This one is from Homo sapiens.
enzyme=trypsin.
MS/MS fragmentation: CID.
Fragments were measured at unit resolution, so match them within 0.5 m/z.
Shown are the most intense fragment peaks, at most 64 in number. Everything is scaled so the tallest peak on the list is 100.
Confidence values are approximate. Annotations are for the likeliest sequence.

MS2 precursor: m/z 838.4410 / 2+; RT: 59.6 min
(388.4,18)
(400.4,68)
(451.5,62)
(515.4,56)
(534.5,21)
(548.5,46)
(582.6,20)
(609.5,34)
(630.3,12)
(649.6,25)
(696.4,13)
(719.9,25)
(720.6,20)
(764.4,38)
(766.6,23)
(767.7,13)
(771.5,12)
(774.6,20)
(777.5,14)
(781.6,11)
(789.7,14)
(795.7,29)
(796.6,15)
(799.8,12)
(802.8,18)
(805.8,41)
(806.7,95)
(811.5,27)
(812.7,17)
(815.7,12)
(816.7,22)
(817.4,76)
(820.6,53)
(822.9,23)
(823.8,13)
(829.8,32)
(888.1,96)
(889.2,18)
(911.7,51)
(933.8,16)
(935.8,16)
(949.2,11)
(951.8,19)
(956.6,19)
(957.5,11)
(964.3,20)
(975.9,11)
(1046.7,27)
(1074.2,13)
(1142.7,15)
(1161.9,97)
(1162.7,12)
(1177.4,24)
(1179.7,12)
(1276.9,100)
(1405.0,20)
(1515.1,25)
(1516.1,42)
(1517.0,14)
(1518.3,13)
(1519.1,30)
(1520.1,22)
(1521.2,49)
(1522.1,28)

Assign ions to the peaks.
- 400.4: y3 +QPR
- 515.4: y4 +D
- 630.3: y5 +D
- 956.6: y8 +NVL
- 1142.7: y9 +W
- 534.5: b3 +(+304.21)-GAT
- 720.6: b4 +W
- 933.8: b6 +NV
- 1046.7: b7 +L
- 1161.9: b8 +D
- 829.8: parent-H2O++
- 957.5: y8 13C
- 1162.7: b8 13C

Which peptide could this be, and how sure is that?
{"(+304.21)-GATWNVLDDQPR": "secure, 99%"}

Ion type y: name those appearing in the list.
y3, y4, y5, y8 and y9.